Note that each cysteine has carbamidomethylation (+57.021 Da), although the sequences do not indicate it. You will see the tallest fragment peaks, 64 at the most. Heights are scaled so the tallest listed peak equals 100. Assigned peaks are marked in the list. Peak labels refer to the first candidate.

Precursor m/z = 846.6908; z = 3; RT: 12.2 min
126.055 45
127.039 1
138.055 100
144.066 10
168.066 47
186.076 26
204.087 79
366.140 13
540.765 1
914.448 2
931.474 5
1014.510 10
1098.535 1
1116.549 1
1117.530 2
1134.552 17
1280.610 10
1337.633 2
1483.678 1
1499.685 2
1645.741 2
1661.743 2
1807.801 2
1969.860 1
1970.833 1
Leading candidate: no confident match

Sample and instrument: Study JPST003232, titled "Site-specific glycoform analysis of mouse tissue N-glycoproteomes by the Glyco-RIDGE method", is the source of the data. The sample material stems from Mus musculus. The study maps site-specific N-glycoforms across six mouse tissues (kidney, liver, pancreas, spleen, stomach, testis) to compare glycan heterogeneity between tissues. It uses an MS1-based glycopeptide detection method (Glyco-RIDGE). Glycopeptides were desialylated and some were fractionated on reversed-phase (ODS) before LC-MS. The sample: material: pancreas. The protease here was trypsin. The instrument was LTQ Orbitrap Velos.